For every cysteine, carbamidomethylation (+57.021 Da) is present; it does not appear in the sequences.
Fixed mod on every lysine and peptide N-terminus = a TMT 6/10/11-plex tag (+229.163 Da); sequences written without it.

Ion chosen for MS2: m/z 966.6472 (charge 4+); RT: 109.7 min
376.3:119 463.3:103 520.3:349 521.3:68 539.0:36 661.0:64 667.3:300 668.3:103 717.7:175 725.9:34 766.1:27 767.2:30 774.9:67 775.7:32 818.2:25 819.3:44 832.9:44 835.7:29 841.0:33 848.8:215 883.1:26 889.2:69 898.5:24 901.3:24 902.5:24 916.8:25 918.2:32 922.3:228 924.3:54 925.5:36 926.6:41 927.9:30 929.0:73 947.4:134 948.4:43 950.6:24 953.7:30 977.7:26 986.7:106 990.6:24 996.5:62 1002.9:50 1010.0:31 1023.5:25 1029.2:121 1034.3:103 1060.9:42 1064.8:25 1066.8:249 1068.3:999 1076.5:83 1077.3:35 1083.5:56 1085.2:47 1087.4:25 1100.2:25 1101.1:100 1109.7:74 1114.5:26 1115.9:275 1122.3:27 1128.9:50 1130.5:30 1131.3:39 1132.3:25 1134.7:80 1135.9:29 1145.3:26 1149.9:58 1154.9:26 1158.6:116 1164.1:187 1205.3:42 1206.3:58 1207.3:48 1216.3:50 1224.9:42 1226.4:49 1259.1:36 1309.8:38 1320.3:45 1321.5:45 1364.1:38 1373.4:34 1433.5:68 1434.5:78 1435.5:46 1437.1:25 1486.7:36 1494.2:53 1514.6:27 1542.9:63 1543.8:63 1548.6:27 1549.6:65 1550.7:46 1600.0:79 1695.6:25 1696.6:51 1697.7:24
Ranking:
1) DDNDEEEEDIDFFEDIDS[Phospho]DEDEGGLFGSK: 99%
Mods: phosphorylation on S18
Formula: C154[13C]8H234N33[15N]2O72P
Mass error: -1.9 ppm
Share of listed intensity explained: 24%
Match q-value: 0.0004
Protein: U3 small nucleolar ribonucleoprotein protein MPP10 (MPHOSPH10, O00566)
Residues: 225-253
Precursor neutral mass: 3862.560 Da
Explained peaks: {"376.3": "y1", "463.3": "y2", "520.3": "y3", "521.3": "y3 13C", "667.3": "y4", "668.3": "y4 13C", "947.4": "b6", "948.4": "b6 13C", "986.7": "b14++", "1076.5": "b7", "1077.3": "b7 13C", "1158.6": "y18++", "1433.5": "b10", "1548.6": "b11", "1549.6": "y12", "1550.7": "y12 13C"}

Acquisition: Origin (species): Homo sapiens. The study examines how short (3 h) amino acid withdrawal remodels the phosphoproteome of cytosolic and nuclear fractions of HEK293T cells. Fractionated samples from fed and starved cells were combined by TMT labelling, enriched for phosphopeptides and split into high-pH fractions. The protein sample was treated with trypsin for digestion. Precursors were fragmented using CID; instrument: Orbitrap Fusion Lumos. Expect fragment mass errors of up to 0.5 m/z.